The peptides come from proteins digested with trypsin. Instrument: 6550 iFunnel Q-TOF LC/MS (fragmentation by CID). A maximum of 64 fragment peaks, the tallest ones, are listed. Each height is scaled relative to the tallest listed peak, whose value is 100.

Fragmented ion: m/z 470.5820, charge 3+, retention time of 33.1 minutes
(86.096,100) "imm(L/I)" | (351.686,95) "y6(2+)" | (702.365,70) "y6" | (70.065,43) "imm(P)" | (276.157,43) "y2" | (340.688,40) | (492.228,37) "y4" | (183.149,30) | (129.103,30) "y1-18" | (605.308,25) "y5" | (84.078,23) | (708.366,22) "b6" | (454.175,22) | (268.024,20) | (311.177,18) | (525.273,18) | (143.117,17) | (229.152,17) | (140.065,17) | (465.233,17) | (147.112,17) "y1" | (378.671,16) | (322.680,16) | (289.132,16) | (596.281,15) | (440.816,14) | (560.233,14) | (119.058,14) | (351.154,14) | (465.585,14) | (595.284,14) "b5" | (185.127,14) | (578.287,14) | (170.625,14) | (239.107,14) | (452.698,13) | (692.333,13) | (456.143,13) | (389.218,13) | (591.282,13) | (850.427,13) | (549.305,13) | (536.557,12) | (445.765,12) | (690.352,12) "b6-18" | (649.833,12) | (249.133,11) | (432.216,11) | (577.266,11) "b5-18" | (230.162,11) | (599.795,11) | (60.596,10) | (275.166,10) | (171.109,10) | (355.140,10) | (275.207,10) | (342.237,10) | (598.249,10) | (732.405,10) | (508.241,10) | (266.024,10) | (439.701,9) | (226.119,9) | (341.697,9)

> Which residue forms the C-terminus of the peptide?
Residue: lysine (K).

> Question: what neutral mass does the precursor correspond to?
Subtract 1.00728 from the m/z and multiply the result by 3: 1408.724 Da.

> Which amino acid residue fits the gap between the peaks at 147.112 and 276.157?
For a gap of 129.045, the match is glutamate (E), with residue mass 129.043.

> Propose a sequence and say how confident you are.
IQHESIPLSEEK, 0.99

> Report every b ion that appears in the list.
b5 and b6.

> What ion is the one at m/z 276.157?
The peak at m/z 276.157 is assigned to y2, which represents the last 2 residues (EK), charge 1+.

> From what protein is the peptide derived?
Proton pump-interactor 1 (L484_011324, W9QMM9, Morus notabilis), residues 249 to 260.